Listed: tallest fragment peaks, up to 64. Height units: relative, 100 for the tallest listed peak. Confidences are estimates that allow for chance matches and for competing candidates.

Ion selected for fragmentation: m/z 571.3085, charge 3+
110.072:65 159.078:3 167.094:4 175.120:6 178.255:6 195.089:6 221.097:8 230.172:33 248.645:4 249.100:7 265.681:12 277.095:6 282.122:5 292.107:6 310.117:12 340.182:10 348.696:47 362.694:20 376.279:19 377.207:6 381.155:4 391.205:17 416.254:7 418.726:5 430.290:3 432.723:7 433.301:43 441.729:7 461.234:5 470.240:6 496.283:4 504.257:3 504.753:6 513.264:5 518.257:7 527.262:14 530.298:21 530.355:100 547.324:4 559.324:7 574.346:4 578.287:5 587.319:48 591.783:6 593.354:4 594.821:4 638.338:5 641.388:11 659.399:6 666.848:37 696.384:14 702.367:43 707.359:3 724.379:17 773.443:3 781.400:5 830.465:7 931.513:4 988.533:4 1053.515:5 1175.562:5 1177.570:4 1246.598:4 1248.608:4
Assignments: y1 +K[TMT6plex] (376.279), y2 +G (433.301), y3 +P (530.355), y3++ (265.681), y4 +E (659.399), y5 +N (773.443), y6 +G (830.465), y7 +T (931.513), y8 +G (988.533), b1 +[TMT6plex]-W (416.254), b2 +N (530.298), b3 +G (587.319), b4 +H (724.379), b4++ (362.694), b5 +G (781.400), b5++ (391.205), b6++ +T (441.729), b7++ +G (470.240), b8 +N (1053.515), b8++ (527.262), b9++ +E (591.783), y4-H2O (641.388), b4-NH3 (707.359), b6-H2O++ (432.723), b7-H2O++ (461.234), b8-H2O++ (518.257), a3 (559.324), a4 (696.384), internal-GT (159.078), internal-GH-CO (167.094), internal-GH (195.089), Imm-H (110.072), intact tag (230.172)
Suggested sequence: [TMT6plex]-WNGHGTGNEPGK[TMT6plex]
Match probability: 99%
Alternatives: none close
Modifications: a TMT 6/10/11-plex tag on the N-terminus and a TMT 6/10/11-plex tag on K12
Calculated monoisotopic mass: 1710.8844 Da
Error: +11.3 ppm
Bonds covered: 11 of 11
Source protein: Ig domain protein group 2 domain protein (Dhaf_3550, B8FQA7)
Measured neutral mass: 1710.904 Da

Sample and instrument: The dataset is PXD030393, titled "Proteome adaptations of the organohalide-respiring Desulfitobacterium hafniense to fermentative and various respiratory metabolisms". The sample is from Desulfitobacterium hafniense DCB-2. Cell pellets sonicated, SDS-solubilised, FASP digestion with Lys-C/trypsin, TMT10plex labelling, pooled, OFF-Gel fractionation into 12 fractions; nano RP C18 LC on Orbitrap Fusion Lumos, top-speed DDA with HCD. Experimental condition: strain: DCB-2; material: cells; extract: OFF-Gel peptide fraction; fraction: 09. Enzyme used for proteolysis: trypsin. MS instrument: Orbitrap Fusion Lumos | fragmentation: HCD.